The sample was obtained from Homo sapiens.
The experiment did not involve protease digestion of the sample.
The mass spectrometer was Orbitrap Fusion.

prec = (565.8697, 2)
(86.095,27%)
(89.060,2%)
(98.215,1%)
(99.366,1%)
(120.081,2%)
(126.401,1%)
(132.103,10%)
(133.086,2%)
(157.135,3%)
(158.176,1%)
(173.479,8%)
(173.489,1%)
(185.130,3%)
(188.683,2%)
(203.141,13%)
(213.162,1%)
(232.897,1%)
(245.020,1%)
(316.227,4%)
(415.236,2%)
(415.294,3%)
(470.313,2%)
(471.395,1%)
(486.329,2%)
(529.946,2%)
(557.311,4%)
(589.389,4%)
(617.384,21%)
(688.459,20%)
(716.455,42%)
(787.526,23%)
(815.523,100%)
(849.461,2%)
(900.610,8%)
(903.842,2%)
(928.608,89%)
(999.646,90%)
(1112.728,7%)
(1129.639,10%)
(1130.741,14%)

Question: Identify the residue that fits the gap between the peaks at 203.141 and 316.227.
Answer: Delta = 113.086; match: leucine or isoleucine (L/I) (residue mass 113.084).

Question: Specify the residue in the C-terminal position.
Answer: Residue: leucine or isoleucine (L/I).

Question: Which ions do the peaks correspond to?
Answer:
132.103 → y1
203.141 → y2
316.227 → y3
415.294 → y4
470.313 → b4
617.384 → b5
716.455 → b6
815.523 → b7
928.608 → b8
999.646 → b9
185.130 → y2-H2O
589.389 → a5
688.459 → a6
787.526 → a7
900.610 → a8
1130.741 → precursor
213.162 → VL internal
120.081 → imm. F

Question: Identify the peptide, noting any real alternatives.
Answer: RLLSFVVLAL
Match probability: 99%

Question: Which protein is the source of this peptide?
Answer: Translocon-associated protein subunit beta (SSR2, P43308), residues 2 to 11.

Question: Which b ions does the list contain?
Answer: b4, b5, b6, b7, b8 and b9.

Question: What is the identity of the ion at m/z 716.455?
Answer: m/z 716.455 is identified as b6, representing the first 6 residues (RLLSFV), charge 1+.